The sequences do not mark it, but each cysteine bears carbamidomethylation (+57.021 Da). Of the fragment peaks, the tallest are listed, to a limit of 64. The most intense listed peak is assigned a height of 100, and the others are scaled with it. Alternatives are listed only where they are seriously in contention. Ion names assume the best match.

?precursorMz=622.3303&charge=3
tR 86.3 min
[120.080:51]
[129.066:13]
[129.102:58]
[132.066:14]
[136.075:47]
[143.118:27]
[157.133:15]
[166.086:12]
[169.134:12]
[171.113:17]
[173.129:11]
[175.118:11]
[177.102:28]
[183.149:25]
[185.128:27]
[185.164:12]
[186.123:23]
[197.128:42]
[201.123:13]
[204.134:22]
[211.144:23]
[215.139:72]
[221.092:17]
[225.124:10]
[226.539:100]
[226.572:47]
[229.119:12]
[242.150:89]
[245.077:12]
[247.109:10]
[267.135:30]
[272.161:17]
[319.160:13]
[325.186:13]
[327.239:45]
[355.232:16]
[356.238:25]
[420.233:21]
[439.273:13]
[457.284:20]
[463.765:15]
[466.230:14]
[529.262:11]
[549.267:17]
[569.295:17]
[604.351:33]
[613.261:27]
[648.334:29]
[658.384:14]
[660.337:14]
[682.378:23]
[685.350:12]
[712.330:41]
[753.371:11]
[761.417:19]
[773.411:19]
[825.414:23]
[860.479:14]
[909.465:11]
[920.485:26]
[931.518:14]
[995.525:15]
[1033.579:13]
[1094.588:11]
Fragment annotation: 204.134 y2, 319.160 y3, 466.230 y4, 613.261 y5, 712.330 y6, 825.414 y7, 995.525 y9, 1094.588 y10, 129.102 y1-H2O, 186.123 y2-H2O, 549.267 y5-CH4SO, 648.334 y6-CH4SO, 761.417 y7-CH4SO, 920.485 y8-H2O, 931.518 y9-CH4SO, 225.124 b2-H2O, 753.371 b7-H2O, 909.465 b9-H2O, 215.139 a2, 327.239 internal KVV, 120.080 immonium F
Peptide: EIDEGKVVGIIVM(ox)FDGK (secure, 99%)
Mods: oxidation on M13 | Theoretical neutral mass: 1863.9652 Da | Mass error: +2.1 ppm | Matched intensity: 36% | Cleavages seen: 8 of 16 | Precursor neutral mass: 1863.969 Da | Cleavage: one end was not made by the enzyme | Order not fixed by the main ion series: E1-V7, G9-I10, G16-K17

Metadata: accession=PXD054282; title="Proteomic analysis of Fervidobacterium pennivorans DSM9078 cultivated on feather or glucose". The sample under study is from Fervidobacterium pennivorans DSM 9078. Conditions of this sample: strain: DSM 9078; genome: CP003260. Digestion protease: trypsin. Spectra were acquired on Orbitrap Exploris 480.